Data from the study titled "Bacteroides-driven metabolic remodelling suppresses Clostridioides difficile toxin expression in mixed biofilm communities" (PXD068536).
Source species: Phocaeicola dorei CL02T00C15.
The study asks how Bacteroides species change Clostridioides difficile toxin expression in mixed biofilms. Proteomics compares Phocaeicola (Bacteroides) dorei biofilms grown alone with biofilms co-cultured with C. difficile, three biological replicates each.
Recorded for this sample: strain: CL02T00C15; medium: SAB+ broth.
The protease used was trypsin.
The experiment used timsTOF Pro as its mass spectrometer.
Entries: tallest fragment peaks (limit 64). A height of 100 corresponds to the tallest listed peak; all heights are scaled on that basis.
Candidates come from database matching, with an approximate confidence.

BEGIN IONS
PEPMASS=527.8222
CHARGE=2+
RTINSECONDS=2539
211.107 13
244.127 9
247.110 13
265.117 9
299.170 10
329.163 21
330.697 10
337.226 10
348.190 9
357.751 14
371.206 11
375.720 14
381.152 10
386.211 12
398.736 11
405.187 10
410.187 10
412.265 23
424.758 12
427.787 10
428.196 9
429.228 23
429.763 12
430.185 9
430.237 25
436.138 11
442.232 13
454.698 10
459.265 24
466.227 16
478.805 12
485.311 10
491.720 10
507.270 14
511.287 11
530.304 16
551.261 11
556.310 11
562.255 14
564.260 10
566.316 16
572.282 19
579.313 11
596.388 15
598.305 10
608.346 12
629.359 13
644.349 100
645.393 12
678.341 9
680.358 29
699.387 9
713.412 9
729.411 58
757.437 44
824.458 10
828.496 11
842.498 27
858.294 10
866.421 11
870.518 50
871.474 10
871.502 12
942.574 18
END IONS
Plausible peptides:
1. ALIINALGNR: 99%
Monoisotopic mass: 1053.6295 Da | Error: +0.3 ppm | Explained intensity: 28% | Cleavages seen: 5 of 9 | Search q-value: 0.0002 | Protein's organism: Phocaeicola dorei | Residues whose order the peaks leave open: A1-L2, L7-R10
Marked peaks: 299.170 is int INA, 329.163 is y_3-NH3, 442.232 is y_4-NH3, 459.265 is y_4, 530.304 is y_5, 596.388 is b_6, 644.349 is y_6, 757.437 is y_7, 870.518 is y_8